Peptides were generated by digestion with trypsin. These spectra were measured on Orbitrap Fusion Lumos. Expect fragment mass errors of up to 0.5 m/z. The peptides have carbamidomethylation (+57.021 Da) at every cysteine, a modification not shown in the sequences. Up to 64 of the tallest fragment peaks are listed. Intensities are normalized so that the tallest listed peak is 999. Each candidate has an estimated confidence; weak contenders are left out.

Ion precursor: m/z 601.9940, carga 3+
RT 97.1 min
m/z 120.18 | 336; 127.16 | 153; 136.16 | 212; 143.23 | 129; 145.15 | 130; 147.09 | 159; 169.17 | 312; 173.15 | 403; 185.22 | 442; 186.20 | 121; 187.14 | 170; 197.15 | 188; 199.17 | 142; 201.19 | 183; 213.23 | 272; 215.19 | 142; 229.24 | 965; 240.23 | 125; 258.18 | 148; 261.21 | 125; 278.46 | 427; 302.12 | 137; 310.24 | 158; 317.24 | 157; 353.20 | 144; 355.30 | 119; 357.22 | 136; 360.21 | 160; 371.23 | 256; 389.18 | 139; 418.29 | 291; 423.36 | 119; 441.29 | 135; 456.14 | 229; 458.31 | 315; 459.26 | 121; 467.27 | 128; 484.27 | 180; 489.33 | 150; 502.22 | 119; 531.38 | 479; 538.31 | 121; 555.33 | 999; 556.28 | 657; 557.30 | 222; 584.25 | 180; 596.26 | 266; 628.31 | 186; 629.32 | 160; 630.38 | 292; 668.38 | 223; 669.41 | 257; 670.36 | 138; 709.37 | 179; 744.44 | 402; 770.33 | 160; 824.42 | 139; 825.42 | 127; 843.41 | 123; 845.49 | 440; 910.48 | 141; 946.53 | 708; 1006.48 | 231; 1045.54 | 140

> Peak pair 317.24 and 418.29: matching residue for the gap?
Gap 101.05: threonine (T), residue mass 101.05.

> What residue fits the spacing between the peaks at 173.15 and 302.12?
The gap is 128.97, which matches glutamate (E), residue mass 129.04.

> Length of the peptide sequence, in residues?
18 residues long.

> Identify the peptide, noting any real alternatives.
GDESLVSAVTTNVLTGLK
Confidence in the match: almost certain, 99%

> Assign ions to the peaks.
y1 at 147.09 | y3 at 317.24 | y4 at 418.29 | y5 at 531.38 | y6 at 630.38 | y7 at 744.44 | y8 at 845.49 | y8^2 at 423.36 | y9 at 946.53 | y10 at 1045.54 | b2 at 173.15 | b3 at 302.12 | b4 at 389.18 | b5 at 502.22 | b13-H2O^2 at 628.31 | a2 at 145.15 | precursor-H2O^3 at 596.26

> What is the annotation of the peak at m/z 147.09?
What appears at m/z 147.09 is y1, namely the last residue (K), charge 1+.

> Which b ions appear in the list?
b2, b3, b4 and b5.